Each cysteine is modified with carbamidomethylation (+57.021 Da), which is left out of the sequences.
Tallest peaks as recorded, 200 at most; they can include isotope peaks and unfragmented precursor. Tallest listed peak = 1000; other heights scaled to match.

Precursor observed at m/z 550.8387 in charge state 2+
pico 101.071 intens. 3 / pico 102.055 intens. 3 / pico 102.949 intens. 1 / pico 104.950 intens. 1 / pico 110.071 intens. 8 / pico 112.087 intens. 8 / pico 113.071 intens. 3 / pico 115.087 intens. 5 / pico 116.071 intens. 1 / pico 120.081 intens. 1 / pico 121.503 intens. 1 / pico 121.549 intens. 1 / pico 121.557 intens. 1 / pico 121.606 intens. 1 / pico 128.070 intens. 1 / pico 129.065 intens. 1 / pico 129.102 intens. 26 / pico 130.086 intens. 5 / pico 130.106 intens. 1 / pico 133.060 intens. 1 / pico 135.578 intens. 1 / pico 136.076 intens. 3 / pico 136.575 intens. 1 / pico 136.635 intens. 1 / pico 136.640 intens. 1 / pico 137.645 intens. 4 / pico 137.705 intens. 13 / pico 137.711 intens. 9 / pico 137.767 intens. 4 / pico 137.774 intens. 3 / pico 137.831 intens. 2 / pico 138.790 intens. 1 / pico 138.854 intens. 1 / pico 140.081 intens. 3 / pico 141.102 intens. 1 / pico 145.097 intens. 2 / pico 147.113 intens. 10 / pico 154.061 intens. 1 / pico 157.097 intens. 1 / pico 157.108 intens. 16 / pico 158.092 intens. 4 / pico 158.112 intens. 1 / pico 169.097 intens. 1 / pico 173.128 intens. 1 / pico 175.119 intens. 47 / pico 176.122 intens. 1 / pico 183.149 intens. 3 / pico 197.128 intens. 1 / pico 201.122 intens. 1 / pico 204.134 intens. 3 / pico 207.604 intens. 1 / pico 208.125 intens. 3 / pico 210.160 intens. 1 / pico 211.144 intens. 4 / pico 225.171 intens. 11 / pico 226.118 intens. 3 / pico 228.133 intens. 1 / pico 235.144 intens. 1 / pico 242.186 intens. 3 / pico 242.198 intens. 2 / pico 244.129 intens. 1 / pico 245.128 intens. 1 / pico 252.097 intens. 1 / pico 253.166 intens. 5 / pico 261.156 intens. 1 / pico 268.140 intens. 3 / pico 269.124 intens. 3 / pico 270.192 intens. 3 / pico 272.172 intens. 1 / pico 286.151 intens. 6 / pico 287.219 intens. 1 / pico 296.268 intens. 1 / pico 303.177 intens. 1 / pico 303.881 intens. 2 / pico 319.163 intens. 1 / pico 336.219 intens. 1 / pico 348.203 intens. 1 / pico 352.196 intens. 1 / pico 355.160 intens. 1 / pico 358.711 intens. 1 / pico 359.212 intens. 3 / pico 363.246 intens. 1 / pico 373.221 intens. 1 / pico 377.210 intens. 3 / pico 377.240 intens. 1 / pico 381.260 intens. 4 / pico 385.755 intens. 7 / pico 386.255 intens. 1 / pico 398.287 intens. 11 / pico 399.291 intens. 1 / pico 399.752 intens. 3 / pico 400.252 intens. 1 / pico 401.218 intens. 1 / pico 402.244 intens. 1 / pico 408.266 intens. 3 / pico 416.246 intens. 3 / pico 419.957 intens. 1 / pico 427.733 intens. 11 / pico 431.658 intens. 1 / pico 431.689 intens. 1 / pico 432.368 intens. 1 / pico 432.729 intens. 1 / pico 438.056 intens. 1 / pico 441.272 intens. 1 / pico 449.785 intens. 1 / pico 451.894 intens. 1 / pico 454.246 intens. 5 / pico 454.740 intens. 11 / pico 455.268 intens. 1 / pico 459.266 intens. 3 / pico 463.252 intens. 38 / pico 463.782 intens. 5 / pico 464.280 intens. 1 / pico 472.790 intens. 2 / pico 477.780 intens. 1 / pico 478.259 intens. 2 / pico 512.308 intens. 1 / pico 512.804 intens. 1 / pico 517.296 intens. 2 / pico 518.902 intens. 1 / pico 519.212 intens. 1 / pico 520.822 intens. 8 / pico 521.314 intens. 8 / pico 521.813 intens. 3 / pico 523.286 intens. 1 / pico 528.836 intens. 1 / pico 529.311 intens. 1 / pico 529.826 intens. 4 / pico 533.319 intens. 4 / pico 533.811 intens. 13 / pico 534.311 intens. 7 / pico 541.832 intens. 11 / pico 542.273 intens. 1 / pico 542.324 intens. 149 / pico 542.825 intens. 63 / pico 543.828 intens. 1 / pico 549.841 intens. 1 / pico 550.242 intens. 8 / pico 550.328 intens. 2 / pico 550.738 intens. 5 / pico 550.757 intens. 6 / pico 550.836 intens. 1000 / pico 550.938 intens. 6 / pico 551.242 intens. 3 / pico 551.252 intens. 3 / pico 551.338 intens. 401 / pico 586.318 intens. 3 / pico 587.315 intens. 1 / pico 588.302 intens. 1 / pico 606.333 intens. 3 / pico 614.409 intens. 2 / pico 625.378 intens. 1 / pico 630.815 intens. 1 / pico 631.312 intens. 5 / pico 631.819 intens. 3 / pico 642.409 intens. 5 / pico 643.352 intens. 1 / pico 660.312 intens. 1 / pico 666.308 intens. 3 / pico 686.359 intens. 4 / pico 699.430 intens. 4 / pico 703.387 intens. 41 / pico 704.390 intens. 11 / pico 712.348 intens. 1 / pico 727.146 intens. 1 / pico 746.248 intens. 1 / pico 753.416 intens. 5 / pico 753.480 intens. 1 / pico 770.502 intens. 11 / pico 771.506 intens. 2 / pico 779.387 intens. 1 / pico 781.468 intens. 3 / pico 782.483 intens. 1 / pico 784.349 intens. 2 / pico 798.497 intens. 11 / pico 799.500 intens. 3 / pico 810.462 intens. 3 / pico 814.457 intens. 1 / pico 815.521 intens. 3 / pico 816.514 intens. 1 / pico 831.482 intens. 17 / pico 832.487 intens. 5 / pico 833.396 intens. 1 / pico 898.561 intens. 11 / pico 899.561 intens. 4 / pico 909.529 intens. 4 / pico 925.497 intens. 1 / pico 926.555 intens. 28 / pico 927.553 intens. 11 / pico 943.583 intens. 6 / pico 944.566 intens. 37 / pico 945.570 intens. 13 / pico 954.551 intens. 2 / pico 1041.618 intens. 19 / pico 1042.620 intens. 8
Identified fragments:
mz,ion
175.119,y1
303.177,y2
402.244,y3
459.266,y4
606.333,y5
703.387,y6
352.196,y6(2+)
831.482,y7
416.246,y7(2+)
944.566,y8
472.790,y8(2+)
270.192,b2
398.287,b3
642.409,b5
699.430,b6
798.497,b7
399.752,b7(2+)
926.555,b8
463.782,b8(2+)
157.108,y1-H2O
158.092,y1-NH3
286.151,y2-NH3
686.359,y6-NH3
814.457,y7-NH3
253.166,b2-NH3
381.260,b3-NH3
625.378,b5-NH3
781.468,b7-NH3
909.529,b8-NH3
455.268,b8-NH3(2+)
242.198,a2
614.409,a5
770.502,a7
898.561,a8
541.832,p-H2O(2+)
542.324,p-NH3(2+)
550.836,p(2+)
129.102,internal-GV-CO
157.097,internal-GV
228.133,internal-VQ
242.186,internal-LK
245.128,internal-PF
373.221,internal-KPF
401.218,internal-PFGV
101.071,imm Q
112.087,imm R-NH3
120.081,imm F
130.106,internal-GV-CO isotope
158.112,y1-H2O isotope
176.122,y1 isotope
399.291,b3 isotope
400.252,b7(2+) isotope
464.280,b8(2+) isotope
542.825,p-NH3(2+) isotope
704.390,y6 isotope
771.506,a7 isotope
799.500,b7 isotope
832.487,y7 isotope
899.561,a8 isotope
927.553,b8 isotope
945.570,y8 isotope
Candidates:
1) RLKPFGVQR 0.99
Mods: none; Theoretical neutral mass: 1099.6614 Da; Cleavages seen: 8 of 8; Source protein: Glyoxylate reductase/hydroxypyruvate reductase (GRHPR, Q9UBQ7); Location: 171-179; Species: Homo sapiens; Order not shown by the fragments: none

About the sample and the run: Taxonomy: Homo sapiens. Experimental condition: material: right atrium biopsy; clinical group: mitral valve regurgitation; fraction: 6. The proteins were cleaved with trypsin. The spectra come from Q Exactive, and fragmentation was by HCD.